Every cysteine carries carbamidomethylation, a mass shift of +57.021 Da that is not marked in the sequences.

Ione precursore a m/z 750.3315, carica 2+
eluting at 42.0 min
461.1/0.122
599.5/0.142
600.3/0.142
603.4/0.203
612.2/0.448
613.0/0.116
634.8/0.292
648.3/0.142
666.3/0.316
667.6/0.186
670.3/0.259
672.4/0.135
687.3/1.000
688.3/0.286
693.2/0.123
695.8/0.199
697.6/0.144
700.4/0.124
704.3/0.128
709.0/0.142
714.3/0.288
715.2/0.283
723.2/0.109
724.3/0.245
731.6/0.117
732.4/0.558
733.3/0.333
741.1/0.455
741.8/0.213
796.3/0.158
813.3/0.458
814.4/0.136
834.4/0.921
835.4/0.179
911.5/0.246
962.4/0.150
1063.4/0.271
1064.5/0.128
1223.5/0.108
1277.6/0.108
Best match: YLCTQFPEDGNR
Confidence: firm
Lower-ranked matches: nothing close
Mods: only the fixed ones
Chemical formula: C64H94N18O22S
Monoisotopic mass: 1498.6511 Da
Error: -1.8 ppm
Intensity explained: 52%
Bonds covered: 6 of 11
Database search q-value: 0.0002
Observed mass: 1498.648 Da
Fragment matches:
- y6, 687.3
- y7, 834.4
- b6, 813.3
- p-H2O 2+, 741.1
- y10 2+, 612.2
- b5, 666.3
- y6 isotope, 688.3
- y9, 1063.4
- y7 isotope, 835.4
- b6-NH3, 796.3
- y8, 962.4
- b5-H2O, 648.3
- b6 isotope, 814.4
- y9 isotope, 1064.5
- y4, 461.1
- y10, 1223.5

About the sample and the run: Only two runs are present: one labelled as a control and one labelled 'PDSSalt', probably a salt treatment or a different sample type. The protein sample was treated with trypsin for digestion. These are CID spectra. Fragment tolerance: 0.5 m/z.